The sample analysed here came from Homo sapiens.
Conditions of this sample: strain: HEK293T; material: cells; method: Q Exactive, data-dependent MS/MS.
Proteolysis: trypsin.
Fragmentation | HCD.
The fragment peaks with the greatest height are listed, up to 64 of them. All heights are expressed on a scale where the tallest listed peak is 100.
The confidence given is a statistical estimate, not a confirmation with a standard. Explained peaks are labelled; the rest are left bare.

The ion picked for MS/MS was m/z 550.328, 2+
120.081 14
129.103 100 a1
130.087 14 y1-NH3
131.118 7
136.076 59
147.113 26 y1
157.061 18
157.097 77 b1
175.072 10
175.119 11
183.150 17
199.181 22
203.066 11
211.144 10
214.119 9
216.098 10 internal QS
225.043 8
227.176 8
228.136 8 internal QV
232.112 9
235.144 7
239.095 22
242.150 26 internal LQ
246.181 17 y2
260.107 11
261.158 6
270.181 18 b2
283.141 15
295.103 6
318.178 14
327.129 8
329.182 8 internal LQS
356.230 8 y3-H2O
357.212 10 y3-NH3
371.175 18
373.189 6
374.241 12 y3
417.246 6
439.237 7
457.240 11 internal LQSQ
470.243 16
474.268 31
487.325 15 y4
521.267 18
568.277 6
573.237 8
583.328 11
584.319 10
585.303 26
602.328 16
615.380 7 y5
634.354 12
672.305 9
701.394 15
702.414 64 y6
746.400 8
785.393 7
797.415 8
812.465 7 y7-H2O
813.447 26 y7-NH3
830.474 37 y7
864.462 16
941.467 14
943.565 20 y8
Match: [+43.0058]-LLQSQLQVK (confidence 99%)
Modifications: carbamylation on the N-terminus
Molecular formula: C48H86N14O15
Theoretical neutral mass: 1098.6397 Da
Bond coverage: 8 of 8
Protein's organism: Homo sapiens
Residues whose order the peaks leave open: none